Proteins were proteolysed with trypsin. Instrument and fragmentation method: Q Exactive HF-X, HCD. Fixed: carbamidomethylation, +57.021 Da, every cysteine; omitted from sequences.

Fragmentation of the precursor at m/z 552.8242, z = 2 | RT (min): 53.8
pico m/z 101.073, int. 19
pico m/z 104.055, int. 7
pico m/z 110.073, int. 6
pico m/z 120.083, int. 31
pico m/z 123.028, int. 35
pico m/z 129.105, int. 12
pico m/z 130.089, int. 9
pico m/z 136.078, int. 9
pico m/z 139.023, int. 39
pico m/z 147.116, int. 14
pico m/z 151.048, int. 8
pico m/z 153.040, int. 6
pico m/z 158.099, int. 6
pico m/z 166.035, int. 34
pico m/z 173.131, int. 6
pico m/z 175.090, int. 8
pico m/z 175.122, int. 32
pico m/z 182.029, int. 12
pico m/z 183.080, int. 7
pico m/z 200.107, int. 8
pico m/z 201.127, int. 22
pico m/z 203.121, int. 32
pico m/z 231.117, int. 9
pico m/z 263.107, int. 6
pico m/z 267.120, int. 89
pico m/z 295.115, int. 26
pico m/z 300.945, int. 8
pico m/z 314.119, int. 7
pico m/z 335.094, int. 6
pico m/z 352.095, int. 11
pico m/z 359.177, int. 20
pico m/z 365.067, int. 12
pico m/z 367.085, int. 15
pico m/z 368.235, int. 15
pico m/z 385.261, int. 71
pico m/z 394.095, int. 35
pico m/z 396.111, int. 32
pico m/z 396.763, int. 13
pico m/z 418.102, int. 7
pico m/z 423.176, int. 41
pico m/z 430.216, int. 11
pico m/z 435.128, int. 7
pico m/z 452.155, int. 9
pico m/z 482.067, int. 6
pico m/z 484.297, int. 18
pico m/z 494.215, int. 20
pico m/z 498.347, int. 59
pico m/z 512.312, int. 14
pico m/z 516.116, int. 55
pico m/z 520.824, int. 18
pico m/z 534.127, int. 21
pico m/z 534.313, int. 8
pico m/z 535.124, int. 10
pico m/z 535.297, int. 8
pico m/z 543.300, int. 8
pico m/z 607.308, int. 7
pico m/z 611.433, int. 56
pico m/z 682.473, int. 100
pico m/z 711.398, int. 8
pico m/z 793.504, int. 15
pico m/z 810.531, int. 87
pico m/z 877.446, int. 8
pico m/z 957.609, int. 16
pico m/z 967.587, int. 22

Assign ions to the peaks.
- immonium Q, 101.07
- immonium M, 104.06
- immonium F, 120.08
- y1, 175.12
- int QA, 200.11
- b2-CH4SO, 231.12
- a2, 267.12
- b2, 295.12
- b3-CH4SO, 359.18
- y3-NH3, 368.24
- y3, 385.26
- b3, 423.18
- b4-CH4SO, 430.22
- b4, 494.22
- y4, 498.35
- precursor-CH4SO++, 520.82
- b5-CH4SO, 543.30
- y5, 611.43
- y6, 682.47
- y7-NH3, 793.50
- y7, 810.53
- y8, 957.61

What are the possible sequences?
M[Oxidation]FQAILPIR (very strong)